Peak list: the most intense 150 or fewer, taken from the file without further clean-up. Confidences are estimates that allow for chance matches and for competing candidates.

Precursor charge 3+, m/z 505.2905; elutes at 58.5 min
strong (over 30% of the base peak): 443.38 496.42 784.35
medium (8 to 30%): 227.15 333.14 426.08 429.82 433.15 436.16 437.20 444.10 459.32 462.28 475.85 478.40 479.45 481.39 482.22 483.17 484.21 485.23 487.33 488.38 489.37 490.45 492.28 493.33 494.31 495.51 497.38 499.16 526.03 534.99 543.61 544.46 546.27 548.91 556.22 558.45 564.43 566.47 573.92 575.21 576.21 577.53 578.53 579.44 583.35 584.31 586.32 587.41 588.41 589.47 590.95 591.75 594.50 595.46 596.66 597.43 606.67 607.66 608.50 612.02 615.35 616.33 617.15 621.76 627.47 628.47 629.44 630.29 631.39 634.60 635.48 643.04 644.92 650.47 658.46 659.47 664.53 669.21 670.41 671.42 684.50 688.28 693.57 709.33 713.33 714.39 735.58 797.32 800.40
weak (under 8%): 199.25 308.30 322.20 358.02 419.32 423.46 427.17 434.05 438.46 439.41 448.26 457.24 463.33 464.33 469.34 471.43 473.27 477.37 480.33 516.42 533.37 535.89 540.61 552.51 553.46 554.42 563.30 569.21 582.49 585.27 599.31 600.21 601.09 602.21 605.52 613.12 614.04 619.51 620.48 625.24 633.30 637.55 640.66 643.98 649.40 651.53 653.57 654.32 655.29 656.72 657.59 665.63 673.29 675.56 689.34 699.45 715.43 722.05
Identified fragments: {"443.38": "y11^3", "478.40": "y4", "556.22": "b5", "615.35": "y5", "664.53": "y11^2", "684.50": "b12^2", "714.39": "y6", "715.43": "y6 13C", "800.40": "b7"}
Hits:
- ADLKQLMVHAFIK [0.90]
Molecular formula: C70H116N18O17S | Matched intensity: 12% | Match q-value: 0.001 | Order taken from the database: A1-D2, L3-Q5, L6-M7, A10-I12

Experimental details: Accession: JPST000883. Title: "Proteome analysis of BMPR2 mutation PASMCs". Sample species: Mus musculus. The protein sample was treated with trypsin for digestion. For these measurements the instrument was Orbitrap Fusion ETD. Fragment m/z values are accurate only to about 0.5.